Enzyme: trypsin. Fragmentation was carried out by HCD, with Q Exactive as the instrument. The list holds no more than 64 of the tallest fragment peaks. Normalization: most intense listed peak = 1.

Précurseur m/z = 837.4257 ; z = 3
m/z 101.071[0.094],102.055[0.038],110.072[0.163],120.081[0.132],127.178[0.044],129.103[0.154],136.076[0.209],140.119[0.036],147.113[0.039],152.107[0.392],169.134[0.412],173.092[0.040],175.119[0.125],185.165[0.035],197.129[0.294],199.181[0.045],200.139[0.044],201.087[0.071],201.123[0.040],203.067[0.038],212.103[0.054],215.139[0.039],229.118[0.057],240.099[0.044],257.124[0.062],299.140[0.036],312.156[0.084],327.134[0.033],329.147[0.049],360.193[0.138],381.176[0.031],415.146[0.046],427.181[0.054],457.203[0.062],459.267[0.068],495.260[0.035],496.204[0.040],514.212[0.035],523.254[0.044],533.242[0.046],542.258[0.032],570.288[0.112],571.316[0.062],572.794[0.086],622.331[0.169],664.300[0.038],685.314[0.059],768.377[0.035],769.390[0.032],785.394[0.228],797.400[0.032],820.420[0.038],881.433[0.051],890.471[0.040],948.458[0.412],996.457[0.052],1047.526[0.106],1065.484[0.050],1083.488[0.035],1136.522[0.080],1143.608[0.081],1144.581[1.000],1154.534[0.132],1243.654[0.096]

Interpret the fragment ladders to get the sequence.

The precursor at m/z 837.4257 with charge 3+ has a neutral mass of 2509.255 Da.

The y series is read from the C-terminus and starts from water plus a proton (19.018):
y1 175.119: +156.101 = R
y 459.267: +284.148 = a gap that fits Q + R (order open)
y 622.331: +163.064 = Y
y 785.394: +163.063 = Y
y 948.458: +163.064 = Y
y 1047.526: +99.068 = V
y 1144.581: +97.055 = P
y 1243.654: +99.073 = V
Last y -> MH+ (whole peptide): 1266.61 = residues left unassigned

In the b series, reading runs from the N-terminus and begins at a proton (1.007):
b2 201.087: +200.080 = a gap that fits A + E (order open)
b3 329.147: +128.060 = Q
b4 457.203: +128.056 = Q
b5 570.288: +113.085 = L/I
b6 685.314: +115.026 = D
b 881.433: +196.119 = a gap that fits P + V (order open)
b 996.457: +115.024 = D
b 1083.488: +87.031 = S
b 1154.534: +71.046 = A

Across the two ladders, b 1154.534 to the complement of y 1243.654: 113.08 = L/I

Partial sequence: <gap 200.080>QQLD<gap 196.119>DSALVPVYYY<gap 284.148>R. Any L could be I.

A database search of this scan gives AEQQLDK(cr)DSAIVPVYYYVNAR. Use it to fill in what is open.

Gap 200.080 -> AE (200.080)
Gap 196.119 -> K(cr) (196.121)
Gap 284.148 -> VNA (284.148)
Calculated mass 2509.249 Da; observed 2509.255 Da.

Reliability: secure, 99%
Peak assignments:
- 101.071: immonium Q
- 102.055: immonium E
- 136.076: immonium Y
- 169.134: internal-VP-28
- 173.092: a2
- 175.119: y1
- 197.129: internal-VP
- 201.087: b2
- 201.123: internal-LD-28
- 203.067: internal-DS
- 229.118: internal-LD
- 257.124: internal-QQ
- 299.140: internal-YY-28
- 312.156: internal-DK(cr)
- 327.134: internal-YY
- 329.147: b3
- 360.193: internal-PVY
- 427.181: internal-DK(cr)D
- 457.203: b4
- 459.267: y4
- 514.212: internal-DK(cr)DS
- 523.254: internal-PVYY
- 533.242: b9-18^2
- 542.258: b9^2
- 570.288: b5
- 572.794: y9^2
- 622.331: y5
- 685.314: b6
- 785.394: y6
- 881.433: b7
- 948.458: y7
- 996.457: b8
- 1047.526: y8
- 1065.484: b9-18
- 1083.488: b9
- 1136.522: b10-18
- 1144.581: y9
- 1154.534: b10
- 1243.654: y10